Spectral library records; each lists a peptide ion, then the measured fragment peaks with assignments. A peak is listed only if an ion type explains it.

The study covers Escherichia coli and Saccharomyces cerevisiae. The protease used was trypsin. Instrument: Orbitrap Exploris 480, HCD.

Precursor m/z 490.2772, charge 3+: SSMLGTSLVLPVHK
129.103	5	y1-H2O
130.086	5	y1-NH3
131.082	3	internal-GT-CO
147.076	48	a2
147.112	9	y1
157.061	5	b2-H2O
159.076	5	internal-GT
171.113	5	internal-LG
173.129	8	internal-SL-CO
175.071	32	b2
185.165	7	internal-LV-CO
191.084	10	internal-SM-CO
197.130	2	internal-PV
201.123	8	internal-SL
211.145	2	internal-LP
213.160	7	internal-LV
217.137	36	internal-ML-CO
219.080	8	internal-SM
237.135	4	internal-VH
240.650	6	y4++
245.133	8	internal-ML
254.152	3	internal-LGT-H2O
266.161	20	y2-H2O
272.161	6	internal-LGT
282.183	2	internal-SLV-H2O
284.171	46	y2
288.101	24	b3-H2O
297.193	5	y5++
300.194	4	internal-SLV
302.156	3	internal-MLG
306.111	8	b3
334.187	15	internal-PVH
359.192	8	internal-LGTS
383.239	6	y3
419.191	2	b4
446.785	4	y8++
480.293	100	y4
525.821	4	y10++
573.354	5	y11-H2O++
582.354	4	y11++
593.375	51	y5
646.285	5	b7-H2O
692.446	51	y6
759.376	4	b8-H2O
805.529	14	y7
892.560	20	y8
993.618	3	y9
1050.627	18	y10
Confidence in the match: 99%